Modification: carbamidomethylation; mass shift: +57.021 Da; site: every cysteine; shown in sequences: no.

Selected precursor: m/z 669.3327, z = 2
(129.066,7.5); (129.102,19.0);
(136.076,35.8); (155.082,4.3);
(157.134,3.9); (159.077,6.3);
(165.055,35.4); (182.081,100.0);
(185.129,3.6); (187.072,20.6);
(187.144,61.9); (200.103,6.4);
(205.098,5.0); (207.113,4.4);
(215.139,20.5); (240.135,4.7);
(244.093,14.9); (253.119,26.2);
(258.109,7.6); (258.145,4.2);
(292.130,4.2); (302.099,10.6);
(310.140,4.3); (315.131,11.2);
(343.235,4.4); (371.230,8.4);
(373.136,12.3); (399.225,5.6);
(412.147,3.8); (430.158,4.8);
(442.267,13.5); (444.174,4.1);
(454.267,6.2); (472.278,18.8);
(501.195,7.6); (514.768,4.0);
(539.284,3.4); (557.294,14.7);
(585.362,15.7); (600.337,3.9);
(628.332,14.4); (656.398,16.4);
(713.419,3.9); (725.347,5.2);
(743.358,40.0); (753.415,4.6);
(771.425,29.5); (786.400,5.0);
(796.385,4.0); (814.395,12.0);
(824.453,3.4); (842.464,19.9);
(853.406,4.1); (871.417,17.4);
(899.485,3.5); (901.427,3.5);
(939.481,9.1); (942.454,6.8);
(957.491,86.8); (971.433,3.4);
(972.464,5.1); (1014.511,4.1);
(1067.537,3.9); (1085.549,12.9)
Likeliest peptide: TIKELADADAGAY (0.99)
Modified residues: none; Calculated mass: 1336.6511 Da; Error: -0.2 ppm; Matched intensity: 72%; Protein: Disorganized muscle protein 1 (dim-1, Q18066); Location: 385-397; Neutral mass: 1336.651 Da; Order taken from the database: T1-I2
Peak annotations:
(129.066,7.5) int. AG; (129.102,19.0) unknown;
(136.076,35.8) immonium Y; (155.082,4.3) unknown;
(157.134,3.9) int. LA-CO; (159.077,6.3) int. AD-CO;
(165.055,35.4) unknown; (182.081,100.0) y1;
(185.129,3.6) int. LA; (187.072,20.6) int. AD;
(187.144,61.9) a2; (200.103,6.4) int. AGA;
(205.098,5.0) unknown; (207.113,4.4) unknown;
(215.139,20.5) b2; (240.135,4.7) int. KE-H2O;
(244.093,14.9) int. DAG; (253.119,26.2) y2;
(258.109,7.6) int. ADA; (258.145,4.2) int. KE;
(292.130,4.2) y3-H2O; (302.099,10.6) int. DAD;
(310.140,4.3) y3; (315.131,11.2) int. ADAG;
(343.235,4.4) b3; (371.230,8.4) int. IKE;
(373.136,12.3) int. ADAD; (399.225,5.6) unknown;
(412.147,3.8) unknown; (430.158,4.8) unknown;
(442.267,13.5) int. KELA; (444.174,4.1) unknown;
(454.267,6.2) b4-H2O; (472.278,18.8) b4;
(501.195,7.6) unknown; (514.768,4.0) b10^2+;
(539.284,3.4) unknown; (557.294,14.7) unknown;
(585.362,15.7) b5; (600.337,3.9) unknown;
(628.332,14.4) unknown; (656.398,16.4) b6;
(713.419,3.9) unknown; (725.347,5.2) unknown;
(743.358,40.0) unknown; (753.415,4.6) b7-H2O;
(771.425,29.5) b7; (786.400,5.0) unknown;
(796.385,4.0) unknown; (814.395,12.0) unknown;
(824.453,3.4) b8-H2O; (842.464,19.9) b8;
(853.406,4.1) unknown; (871.417,17.4) unknown;
(899.485,3.5) unknown; (901.427,3.5) unknown;
(939.481,9.1) b9-H2O; (942.454,6.8) unknown;
(957.491,86.8) b9; (971.433,3.4) unknown;
(972.464,5.1) unknown; (1014.511,4.1) unknown;
(1067.537,3.9) b11-H2O; (1085.549,12.9) b11

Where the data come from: Biological source: Caenorhabditis elegans. Sample details: strain: syp-4::ha(ie29); gfp::cosa-1(meIs8); genotype: HA-tagged SYP-4, GFP-tagged COSA-1; material: meiotic nuclei from germline; time: young adult (48 hours after L1); medium: peptone-enriched nematode growth medium with E. coli OP50; treatment: bait: anti-HA antibody (SYP-4::HA); extract: anti-HA immunoprecipitation, in-gel digestion. Protease: chymotrypsin.